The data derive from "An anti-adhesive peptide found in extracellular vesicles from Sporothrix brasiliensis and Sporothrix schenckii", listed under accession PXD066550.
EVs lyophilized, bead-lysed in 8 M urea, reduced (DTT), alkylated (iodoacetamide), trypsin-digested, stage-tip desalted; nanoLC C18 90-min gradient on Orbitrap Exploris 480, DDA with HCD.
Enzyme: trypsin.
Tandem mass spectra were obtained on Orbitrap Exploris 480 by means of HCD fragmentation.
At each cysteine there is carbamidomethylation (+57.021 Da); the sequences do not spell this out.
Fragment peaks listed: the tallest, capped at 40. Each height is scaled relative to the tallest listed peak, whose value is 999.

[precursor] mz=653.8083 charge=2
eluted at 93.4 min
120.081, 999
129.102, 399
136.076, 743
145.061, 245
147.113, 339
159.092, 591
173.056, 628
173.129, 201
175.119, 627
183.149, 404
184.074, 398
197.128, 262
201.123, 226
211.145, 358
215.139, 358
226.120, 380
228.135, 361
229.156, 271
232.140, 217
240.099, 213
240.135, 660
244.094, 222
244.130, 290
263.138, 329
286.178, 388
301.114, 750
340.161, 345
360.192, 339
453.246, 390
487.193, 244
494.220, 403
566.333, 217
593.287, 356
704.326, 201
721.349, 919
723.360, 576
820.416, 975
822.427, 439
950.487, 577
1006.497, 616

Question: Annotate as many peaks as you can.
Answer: 175.119 -> y1 +R | 232.140 -> y2 +G | 494.220 -> y4 +MM | 593.287 -> y5 +V | 721.349 -> y6 +Q | 820.416 -> y7 +V | 1006.497 -> y8 +W | 173.056 -> b1 +[Carbamyl]-E | 301.114 -> b2 +Q | 487.193 -> b3 +W | 704.326 -> y6-17 | 145.061 -> a1 | 159.092 -> imm. W

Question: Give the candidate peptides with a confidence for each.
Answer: [Carbamyl]-EQWVQVMMGR 0.90

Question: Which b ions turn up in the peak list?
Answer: b1, b2 and b3.

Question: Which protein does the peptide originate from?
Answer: Uncharacterized protein (SEUCBS140593_005902, A0ABP0C1E6, Sporothrix eucalyptigena), residues 41 to 50 (not unique: other genes encoding it, 2).